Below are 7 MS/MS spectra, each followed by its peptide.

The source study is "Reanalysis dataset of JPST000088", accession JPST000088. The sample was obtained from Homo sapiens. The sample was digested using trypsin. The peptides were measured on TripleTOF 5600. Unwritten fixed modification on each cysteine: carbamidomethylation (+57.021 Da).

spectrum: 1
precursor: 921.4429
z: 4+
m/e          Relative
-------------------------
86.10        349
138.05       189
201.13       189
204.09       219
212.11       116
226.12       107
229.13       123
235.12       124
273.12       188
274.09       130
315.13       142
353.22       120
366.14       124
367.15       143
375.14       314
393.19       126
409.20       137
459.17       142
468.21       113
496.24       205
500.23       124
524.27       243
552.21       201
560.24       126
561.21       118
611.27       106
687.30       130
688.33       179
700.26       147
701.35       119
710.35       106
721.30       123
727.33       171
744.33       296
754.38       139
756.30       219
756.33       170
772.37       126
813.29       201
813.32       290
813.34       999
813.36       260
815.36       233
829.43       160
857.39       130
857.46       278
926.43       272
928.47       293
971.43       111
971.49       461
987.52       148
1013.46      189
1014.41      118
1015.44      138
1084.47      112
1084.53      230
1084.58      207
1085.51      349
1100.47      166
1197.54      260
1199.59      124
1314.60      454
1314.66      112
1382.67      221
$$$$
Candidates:
- GVTEHYGINIDDIDLISANMENALASIGGFCCGR, probable, 90%
Source protein: Serine palmitoyltransferase 1 (SPTLC1, O15269)
Peaks accounted for:
y15-NH3 2+	813.34
b12	1314.60
immonium L/I	86.10
y3-NH3	375.14
b7	744.33
b17 2+	928.47
y7	813.32
y11	1197.54
b10	1084.53
y6	756.30
y14 2+	756.33
internal DDID	459.17
b6	687.30
b11	1199.59
y10	1084.47

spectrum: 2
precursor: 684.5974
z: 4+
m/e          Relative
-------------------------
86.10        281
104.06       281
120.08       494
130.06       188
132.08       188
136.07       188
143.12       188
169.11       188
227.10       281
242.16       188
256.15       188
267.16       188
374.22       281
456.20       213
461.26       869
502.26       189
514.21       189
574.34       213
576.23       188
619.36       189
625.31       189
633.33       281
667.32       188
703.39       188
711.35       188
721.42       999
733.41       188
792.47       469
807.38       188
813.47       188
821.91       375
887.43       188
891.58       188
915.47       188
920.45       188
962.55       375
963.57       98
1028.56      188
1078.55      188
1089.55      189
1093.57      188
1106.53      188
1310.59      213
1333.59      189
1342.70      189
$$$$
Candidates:
- KRDDYLEWPEYFMAVAFLSAQR, probable, 90%
Source protein: Deoxycytidylate deaminase (DCTD, P32321)
Peaks accounted for:
immonium F	120.08
y9	962.55
y3	374.22
y5	574.34
immonium Y	136.07
y6-H2O	703.39
b7	920.45
b8	1106.53

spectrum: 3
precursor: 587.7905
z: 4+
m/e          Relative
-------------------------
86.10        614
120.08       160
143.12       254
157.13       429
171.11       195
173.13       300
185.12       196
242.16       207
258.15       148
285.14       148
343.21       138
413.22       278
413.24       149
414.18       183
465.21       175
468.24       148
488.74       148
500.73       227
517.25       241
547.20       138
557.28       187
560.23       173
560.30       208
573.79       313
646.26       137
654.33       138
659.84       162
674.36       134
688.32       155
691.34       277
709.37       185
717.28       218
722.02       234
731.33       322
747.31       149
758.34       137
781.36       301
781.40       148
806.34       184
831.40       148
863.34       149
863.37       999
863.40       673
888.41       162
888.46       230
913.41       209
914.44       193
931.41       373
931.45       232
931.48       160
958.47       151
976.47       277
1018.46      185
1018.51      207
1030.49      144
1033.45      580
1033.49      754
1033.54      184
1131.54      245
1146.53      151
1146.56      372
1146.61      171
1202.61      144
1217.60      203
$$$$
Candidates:
- ALCDRDVTVTAIGIGDMFHEK, secure, 99%
Source protein: Collagen alpha-2(VI) chain (COL6A2, P12110)
Peaks accounted for:
y7	863.37
y9	1033.49
immonium L/I	86.10
a2	157.13
b8	931.41
y10	1146.56
b6	731.33
y10 2+	573.79
y3	413.22
y5	691.34
y8	976.47
b10	1131.54
y9 2+	517.25
y19 3+	722.02
b8-H2O	913.41
y11	1217.60
b10-H2O 2+	557.28
y13 2+	709.37
y6	806.34
internal FHE	414.18
y12 2+	659.84
immonium F	120.08
y8-H2O	958.47
y8 2+	488.74
y2-H2O	258.15
internal FH	285.14
b9	1030.49
b11	1202.61
internal CDRD	547.20

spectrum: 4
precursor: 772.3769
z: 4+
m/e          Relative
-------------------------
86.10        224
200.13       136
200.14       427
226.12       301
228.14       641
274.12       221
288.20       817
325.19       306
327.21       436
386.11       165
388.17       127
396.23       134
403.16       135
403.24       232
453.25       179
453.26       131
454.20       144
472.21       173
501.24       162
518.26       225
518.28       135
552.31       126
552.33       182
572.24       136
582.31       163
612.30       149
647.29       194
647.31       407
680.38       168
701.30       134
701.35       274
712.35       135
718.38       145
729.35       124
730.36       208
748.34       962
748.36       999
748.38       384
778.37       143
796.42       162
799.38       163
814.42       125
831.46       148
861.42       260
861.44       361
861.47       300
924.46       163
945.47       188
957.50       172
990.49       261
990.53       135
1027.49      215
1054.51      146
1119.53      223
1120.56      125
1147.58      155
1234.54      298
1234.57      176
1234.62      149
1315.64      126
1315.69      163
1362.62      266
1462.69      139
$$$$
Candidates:
- NLVSWESQTQPQVQVQDEEITEDDLR, probable, 90%
Source protein: Syntaxin-7 (STX7, O15400)
Peaks accounted for:
y6	748.34
y2	288.20
b2	228.14
b3	327.21
y10	1234.54
y11	1362.62
y8	990.49
y7	861.42
y4	518.26
immonium L/I	86.10
y9	1119.53
b9-H2O	1027.49
y5	647.29
internal QPQV	453.25
internal VQDE	472.21
b5-H2O	582.31
b7-NH3	799.38
b4-H2O	396.23
internal PQVQV	552.31
b6	729.35

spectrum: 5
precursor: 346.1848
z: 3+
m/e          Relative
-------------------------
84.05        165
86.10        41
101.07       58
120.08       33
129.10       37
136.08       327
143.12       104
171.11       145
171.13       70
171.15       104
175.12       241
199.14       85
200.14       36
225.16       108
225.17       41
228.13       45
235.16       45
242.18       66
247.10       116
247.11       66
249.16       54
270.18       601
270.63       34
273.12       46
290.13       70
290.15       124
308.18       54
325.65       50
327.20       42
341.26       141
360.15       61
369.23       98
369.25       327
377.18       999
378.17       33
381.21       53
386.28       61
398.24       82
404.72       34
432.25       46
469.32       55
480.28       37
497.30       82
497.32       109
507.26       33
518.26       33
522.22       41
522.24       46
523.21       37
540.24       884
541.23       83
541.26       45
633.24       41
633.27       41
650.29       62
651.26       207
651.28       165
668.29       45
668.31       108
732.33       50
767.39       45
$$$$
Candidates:
- VAVVQYSDR, secure, 99%
Source protein: Collagen alpha-3(VI) chain (COL6A3, P12111)
Peaks accounted for:
y3	377.18
y4	540.24
b3	270.18
immonium Y	136.08
b4	369.25
y1	175.12
immonium Q-NH3	84.05
y5-NH3	651.28
b2	171.11
a4	341.26
y5	668.31
a2	143.12
a3	242.18
y5-H2O	650.29
y3-NH3	360.15
immonium Q	101.07
y5-H2O 2+	325.65
y2-NH3	273.12
internal VQ	228.13
y4-H2O	522.22
b5-NH3	480.28
y4-NH3	523.21
internal VQ-CO	200.14

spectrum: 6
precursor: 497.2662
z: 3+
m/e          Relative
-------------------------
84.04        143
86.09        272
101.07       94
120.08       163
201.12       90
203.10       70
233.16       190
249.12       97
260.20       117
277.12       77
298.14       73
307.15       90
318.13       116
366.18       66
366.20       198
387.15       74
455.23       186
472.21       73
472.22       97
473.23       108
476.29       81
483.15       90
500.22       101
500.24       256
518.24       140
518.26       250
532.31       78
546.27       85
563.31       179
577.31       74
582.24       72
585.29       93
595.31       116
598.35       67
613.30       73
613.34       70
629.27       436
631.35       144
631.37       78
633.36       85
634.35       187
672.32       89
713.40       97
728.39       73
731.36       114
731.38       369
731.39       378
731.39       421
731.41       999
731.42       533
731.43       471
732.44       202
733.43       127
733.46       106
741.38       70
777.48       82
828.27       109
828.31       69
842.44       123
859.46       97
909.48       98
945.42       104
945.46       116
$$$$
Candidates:
- TTDLSIQPASTDLK, secure, 99%
Source protein: Protein AHNAK2 (AHNAK2, Q8IVF2)
Peaks accounted for:
y7	731.39
immonium L/I	86.09
b5-H2O	500.24
y7 2+	366.20
y6	634.35
y5	563.31
b6	631.35
b5	518.24
y8-NH3	842.44
y2	260.20
b3	318.13
b9-H2O	909.48
y8	859.46
internal PASTDL	585.29
y5-NH3	546.27
internal PASTD	472.21
b2	203.10
b7-H2O	741.38

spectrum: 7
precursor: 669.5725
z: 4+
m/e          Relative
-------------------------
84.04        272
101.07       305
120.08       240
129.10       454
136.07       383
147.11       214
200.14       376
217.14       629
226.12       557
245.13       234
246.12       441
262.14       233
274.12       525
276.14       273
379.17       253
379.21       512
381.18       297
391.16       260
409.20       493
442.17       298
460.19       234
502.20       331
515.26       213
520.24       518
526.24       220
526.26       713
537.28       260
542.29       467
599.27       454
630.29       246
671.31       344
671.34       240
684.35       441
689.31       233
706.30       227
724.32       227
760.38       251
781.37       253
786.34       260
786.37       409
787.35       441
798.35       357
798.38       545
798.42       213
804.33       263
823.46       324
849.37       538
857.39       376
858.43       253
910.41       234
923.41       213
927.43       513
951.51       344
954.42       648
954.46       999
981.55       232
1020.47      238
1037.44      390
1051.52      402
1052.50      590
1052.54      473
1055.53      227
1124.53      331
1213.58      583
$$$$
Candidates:
- AKPTCTTYNSPQLSAQENFQFDK, probable, 90%
Source protein: MTOR-associated protein MEAK7 (MEAK7, Q6P9B6)
Peaks accounted for:
y6	798.38
y4-NH3	520.24
y7	927.43
y3	409.20
y1-H2O	129.10
b2	200.14
immonium E-H2O	84.04
immonium F	120.08
y7-NH3	910.41
y2	262.14
y1	147.11
b8	923.41